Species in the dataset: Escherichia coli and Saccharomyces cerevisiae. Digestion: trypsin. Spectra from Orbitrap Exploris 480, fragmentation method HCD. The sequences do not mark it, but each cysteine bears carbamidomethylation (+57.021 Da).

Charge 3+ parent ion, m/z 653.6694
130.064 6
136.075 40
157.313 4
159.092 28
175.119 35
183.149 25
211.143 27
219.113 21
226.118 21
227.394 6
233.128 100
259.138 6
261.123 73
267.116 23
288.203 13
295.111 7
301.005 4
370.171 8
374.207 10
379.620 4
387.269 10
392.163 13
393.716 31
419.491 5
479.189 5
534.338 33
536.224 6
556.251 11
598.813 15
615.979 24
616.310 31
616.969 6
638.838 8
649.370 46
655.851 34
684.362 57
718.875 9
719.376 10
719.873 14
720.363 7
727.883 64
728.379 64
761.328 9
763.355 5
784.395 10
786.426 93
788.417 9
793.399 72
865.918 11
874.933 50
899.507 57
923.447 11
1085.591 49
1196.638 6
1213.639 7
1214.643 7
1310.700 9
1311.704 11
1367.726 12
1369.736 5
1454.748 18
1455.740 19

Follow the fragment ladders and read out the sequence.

For the precursor at m/z 653.6694 in charge state 3+, the neutral mass is 1957.986 Da.

y series, reading in from the C-terminus, initial value water plus a proton (19.018):
y1 175.119: +156.101 = R
y2 288.203: +113.084 = L/I
y3 387.269: +99.066 = V
y4 534.338: +147.069 = F
y5 649.370: +115.032 = D
y6 786.426: +137.056 = H
y7 899.507: +113.081 = L/I
y8 1085.591: +186.084 = W
y9 1213.639: +128.048 = Q
y10 1310.700: +97.061 = P
y11 1367.726: +57.026 = G
y12 1454.748: +87.022 = S
End of the y ladder to MH+: 504.25 = a gap, left open

Stepping through the b ions from the N-terminus, beginning from a proton (1.007):
b2 211.143: +210.136 = a gap, perhaps L/I + P
b3 374.207: +163.064 = Y

The complement of y 1454.748 lies 131.05 from b 374.207: M

These steps get as far as <210.136>YMSGPQWLHDFVLR, leaving the gaps open. Mass does not tell L from I, so L stands for either.

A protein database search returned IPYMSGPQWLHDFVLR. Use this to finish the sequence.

IP weighs 210.137, for the gap of 210.136.
Peptide mass: 1957.987 Da (calculated).

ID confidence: 0.99
Matched peaks: y1 at 175.12 | y2 at 288.20 | y3 at 387.27 | y4 at 534.34 | y5 at 649.37 | y6 at 786.43 | y6(2+) at 393.72 | y7 at 899.51 | y8 at 1085.59 | y9 at 1213.64 | y10 at 1310.70 | y10(2+) at 655.85 | y11 at 1367.73 | y11(2+) at 684.36 | y12 at 1454.75 | y12(2+) at 727.88 | y13(2+) at 793.40 | y14(2+) at 874.93 | y15(2+) at 923.45 | b2 at 211.14 | b3 at 374.21 | y9-NH3(2+) at 598.81 | y12-H2O(2+) at 718.88 | y12-NH3(2+) at 719.38 | y13-H2O(2+) at 784.40 | y14-H2O(2+) at 865.92 | a2 at 183.15 | internal-PQ at 226.12 | internal-PY-CO at 233.13 | internal-PY at 261.12 | internal-YM-CO at 267.12 | internal-YM at 295.11 | internal-SGPQ at 370.17 | internal-PYM at 392.16 | imm(Y) at 136.08 | imm(W) at 159.09 | y12-NH3(2+) iso1 at 719.87 | y12(2+) iso1 at 728.38 | y9 iso1 at 1214.64 | y10 iso1 at 1311.70 | y12 iso1 at 1455.74